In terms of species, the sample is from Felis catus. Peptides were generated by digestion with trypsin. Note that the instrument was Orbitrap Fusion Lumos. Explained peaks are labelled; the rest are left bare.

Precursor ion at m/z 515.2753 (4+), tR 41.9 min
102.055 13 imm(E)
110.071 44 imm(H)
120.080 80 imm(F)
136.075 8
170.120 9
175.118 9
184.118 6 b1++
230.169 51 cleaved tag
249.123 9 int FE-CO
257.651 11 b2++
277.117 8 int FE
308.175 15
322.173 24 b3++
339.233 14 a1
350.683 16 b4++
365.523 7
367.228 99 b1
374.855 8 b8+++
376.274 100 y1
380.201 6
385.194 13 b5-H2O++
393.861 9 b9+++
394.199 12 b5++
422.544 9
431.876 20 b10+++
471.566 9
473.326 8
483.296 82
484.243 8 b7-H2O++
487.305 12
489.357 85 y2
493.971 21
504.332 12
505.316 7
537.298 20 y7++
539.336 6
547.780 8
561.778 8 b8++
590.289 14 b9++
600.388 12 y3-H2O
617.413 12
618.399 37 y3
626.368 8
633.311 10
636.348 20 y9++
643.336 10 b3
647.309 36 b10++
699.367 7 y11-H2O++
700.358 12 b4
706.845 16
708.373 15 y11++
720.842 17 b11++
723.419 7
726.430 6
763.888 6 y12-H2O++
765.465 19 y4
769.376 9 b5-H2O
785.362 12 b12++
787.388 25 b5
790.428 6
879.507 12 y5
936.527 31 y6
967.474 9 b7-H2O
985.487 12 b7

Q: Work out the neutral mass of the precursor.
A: It is 2057.072 Da, since (m/z − 1.00728) × 4 gives that value.

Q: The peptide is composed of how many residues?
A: 14 residues in total.

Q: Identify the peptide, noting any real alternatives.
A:
1) [TMT6plex]-HFEGSPTHGNFELK[TMT6plex] 99%

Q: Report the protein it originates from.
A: Prostaglandin reductase 1 (PTGR1, A0ABI7WHF4), residues 19 to 32.

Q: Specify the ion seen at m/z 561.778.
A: At m/z 561.778: b8++, corresponding to the first 8 residues (HFEGSPTH), charge 2+.

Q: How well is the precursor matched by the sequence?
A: The error is -0.7 ppm relative to the theoretical m/z of 515.2757.